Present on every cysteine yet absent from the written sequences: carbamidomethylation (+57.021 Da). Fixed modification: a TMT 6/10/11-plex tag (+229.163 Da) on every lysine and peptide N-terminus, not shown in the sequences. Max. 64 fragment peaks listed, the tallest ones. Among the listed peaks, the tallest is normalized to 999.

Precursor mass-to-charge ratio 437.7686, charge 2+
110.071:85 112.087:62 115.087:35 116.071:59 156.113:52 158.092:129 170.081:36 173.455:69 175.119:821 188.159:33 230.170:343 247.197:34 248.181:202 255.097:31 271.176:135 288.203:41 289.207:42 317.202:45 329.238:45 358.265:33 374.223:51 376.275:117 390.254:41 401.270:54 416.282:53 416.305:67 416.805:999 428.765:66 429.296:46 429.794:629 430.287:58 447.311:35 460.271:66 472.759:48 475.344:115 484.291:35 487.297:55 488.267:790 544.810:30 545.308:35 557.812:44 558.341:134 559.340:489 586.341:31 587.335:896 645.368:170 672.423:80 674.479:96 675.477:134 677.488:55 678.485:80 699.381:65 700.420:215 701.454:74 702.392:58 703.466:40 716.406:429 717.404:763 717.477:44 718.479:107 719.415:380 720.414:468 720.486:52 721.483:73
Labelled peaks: 175.119 is y1+; 288.203 is y2+; 558.341 is y6+; 317.202 is b1+; 374.223 is b2+; 488.267 is b4+; 587.335 is b5+; 700.420 is b6+; 158.092 is y1-NH3+; 271.176 is y2-NH3+; 484.291 is y5-NH3+; 289.207 is a1+; 460.271 is a4+; 559.340 is a5+; 672.423 is a6+; 428.765 is prec-H2O++; 112.087 is imm R-NH3; 230.170 is whole tag
Best candidate: SGGGVIR (confidence 95%)
Modifications: only the fixed ones
Chemical formula: C34[13C]4H68N11[15N]O11
Monoisotopic mass: 873.5235 Da
Precursor error: -1.0 ppm
Bonds covered: 5 of 6
Neutral mass: 873.523 Da

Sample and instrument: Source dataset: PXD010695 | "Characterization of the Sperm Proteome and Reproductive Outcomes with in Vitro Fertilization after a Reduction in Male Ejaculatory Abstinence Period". The specimen is from Homo sapiens. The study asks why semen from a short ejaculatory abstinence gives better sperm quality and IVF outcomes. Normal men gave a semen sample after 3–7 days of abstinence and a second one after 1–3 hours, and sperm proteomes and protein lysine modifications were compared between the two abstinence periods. Conditions of this sample: material: sperm from semen; clinical group: normal. Proteins were proteolysed with trypsin. Acquired on Orbitrap Fusion with HCD.